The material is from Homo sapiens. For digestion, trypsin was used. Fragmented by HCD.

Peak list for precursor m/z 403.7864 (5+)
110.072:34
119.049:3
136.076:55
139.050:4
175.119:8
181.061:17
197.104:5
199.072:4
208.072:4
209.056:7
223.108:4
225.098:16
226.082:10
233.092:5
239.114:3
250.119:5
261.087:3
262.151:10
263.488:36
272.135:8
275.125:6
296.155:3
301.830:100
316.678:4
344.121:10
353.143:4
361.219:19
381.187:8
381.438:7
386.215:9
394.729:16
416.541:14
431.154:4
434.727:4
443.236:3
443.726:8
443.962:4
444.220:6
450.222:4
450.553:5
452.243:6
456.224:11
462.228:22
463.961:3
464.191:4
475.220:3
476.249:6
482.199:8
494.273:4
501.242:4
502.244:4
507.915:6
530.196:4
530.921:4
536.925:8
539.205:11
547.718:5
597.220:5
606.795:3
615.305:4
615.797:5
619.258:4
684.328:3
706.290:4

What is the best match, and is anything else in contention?
ENYSHHTQDDRRDVSR
Certainty: very strong, 99%
Runners-up: none close

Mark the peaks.
110.072 = Imm-H; 136.076 = Imm-Y; 175.119 = y1; 197.104 = int(SH-CO); 225.098 = int(SH); 226.082 = b2-H2O; 239.114 = int(HT); 262.151 = y2; 263.488 = y6+++; 272.135 = int(DR); 275.125 = int(HH); 301.830 = y7+++; 316.678 = y5++; 361.219 = y3; 386.215 = y6-NH3++; 394.729 = y6++; 416.541 = y10+++; 443.236 = y7-H2O++; 443.726 = y7-NH3++; 452.243 = y7++; 462.228 = y11+++; 476.249 = y4; 482.199 = int(HTQD); 501.242 = y8-NH3++; 507.915 = y12+++; 536.925 = y13+++; 547.718 = b9-H2O++; 615.305 = y10-H2O++; 615.797 = y10-NH3++; 684.328 = y11-NH3++